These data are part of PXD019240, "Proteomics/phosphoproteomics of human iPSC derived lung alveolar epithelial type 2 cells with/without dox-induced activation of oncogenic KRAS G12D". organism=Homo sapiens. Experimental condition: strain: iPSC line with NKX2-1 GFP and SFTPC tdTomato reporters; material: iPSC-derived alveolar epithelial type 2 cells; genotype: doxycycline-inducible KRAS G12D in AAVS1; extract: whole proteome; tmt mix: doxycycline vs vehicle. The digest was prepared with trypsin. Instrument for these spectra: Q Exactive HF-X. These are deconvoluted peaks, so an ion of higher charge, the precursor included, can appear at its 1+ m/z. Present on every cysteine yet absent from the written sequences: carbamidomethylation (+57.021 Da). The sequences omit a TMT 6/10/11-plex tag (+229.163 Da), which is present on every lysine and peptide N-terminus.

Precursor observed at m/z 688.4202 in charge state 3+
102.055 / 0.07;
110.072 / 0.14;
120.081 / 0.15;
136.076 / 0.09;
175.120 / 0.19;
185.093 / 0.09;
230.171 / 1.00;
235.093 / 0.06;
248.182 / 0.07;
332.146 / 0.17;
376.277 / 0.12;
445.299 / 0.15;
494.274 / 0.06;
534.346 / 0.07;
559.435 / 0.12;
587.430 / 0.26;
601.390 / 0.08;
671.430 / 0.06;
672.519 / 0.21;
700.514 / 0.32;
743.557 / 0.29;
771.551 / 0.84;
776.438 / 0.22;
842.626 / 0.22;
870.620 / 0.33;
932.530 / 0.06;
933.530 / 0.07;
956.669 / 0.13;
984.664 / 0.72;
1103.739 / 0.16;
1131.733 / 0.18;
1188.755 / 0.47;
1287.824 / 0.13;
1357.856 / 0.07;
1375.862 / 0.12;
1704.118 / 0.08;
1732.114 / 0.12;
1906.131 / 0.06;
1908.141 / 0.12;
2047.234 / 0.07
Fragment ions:
- 235.09: y2 +SE
- 332.15: y3 +P
- 776.44: y5 +SK
- 932.53: y7 +GV
- 587.43: b1 +K
- 700.51: b2 +L
- 771.55: b3 +A
- 870.62: b4 +V
- 984.66: b5 +N
- 1131.73: b6 +F
- 1188.76: b7 +G
- 1287.82: b8 +V
- 1732.11: b10 +SK
- 559.44: a1
- 672.52: a2
- 743.56: a3
- 842.63: a4
- 956.67: a5
- 1103.74: a6
- 1704.12: a10
- 185.09: int. PS
- 445.30: int. SK
- 601.39: int. GVSK
- 102.06: immonium E
- 120.08: immonium F
- 230.17: tag ion
- 933.53: y7 13C
Best candidate: KLAVNFGVSKPSE
Estimated confidence: firm
Calculated mass: 2062.2395 Da
Mass error: -0.4 ppm
Share of listed intensity explained: 84%
Bonds covered: 10 of 12
Source protein: 5'-3' exoribonuclease 1 (XRN1, Q8IZH2)
Measured neutral mass: 2062.239 Da
Order not fixed by the main ion series: S9-K10, S12-E13